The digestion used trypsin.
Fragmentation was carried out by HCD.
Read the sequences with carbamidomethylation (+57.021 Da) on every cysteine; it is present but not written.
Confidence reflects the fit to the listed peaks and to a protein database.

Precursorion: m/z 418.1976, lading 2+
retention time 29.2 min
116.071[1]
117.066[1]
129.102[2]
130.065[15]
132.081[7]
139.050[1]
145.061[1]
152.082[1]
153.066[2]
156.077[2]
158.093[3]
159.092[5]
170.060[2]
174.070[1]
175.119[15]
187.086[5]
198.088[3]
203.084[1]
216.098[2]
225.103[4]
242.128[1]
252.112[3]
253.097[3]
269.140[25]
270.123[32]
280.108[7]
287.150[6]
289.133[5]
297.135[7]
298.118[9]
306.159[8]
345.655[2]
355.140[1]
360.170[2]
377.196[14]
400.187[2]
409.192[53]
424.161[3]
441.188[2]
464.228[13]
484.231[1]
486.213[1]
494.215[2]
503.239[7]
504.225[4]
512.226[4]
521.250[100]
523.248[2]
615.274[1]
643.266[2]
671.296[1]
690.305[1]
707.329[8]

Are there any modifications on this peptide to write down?
Nope.

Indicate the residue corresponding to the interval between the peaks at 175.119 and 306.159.
Gap: 131.040 | Match: methionine (M) | Residue mass: 131.040

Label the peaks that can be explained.
- y1, 175.12
- y2, 306.16
- y3, 377.20
- y4, 464.23
- y5, 521.25
- y6, 707.33
- y1-NH3, 158.09
- y2-NH3, 289.13
- y3-NH3, 360.17
- y5-H2O, 503.24
- y5-NH3, 504.23
- y6-NH3, 690.31
- y6-NH3++, 345.66
- b2-H2O, 297.14
- b2-NH3, 298.12
- b3-NH3, 355.14
- b4-H2O, 441.19
- b5-H2O, 512.23
- b6-H2O, 643.27
- a2, 287.15
- parent-H2O++, 409.19
- int GS-CO, 117.07
- int GS, 145.06
- int GSA-H2O, 198.09
- int AM, 203.08
- int GSA, 216.10
- immonium W, 159.09

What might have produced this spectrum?
QWGSAMR
Match confidence: near certain
Other contenders: none

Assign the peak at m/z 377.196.
m/z 377.196 represents y3, namely the last 3 residues (AMR), charge 1+.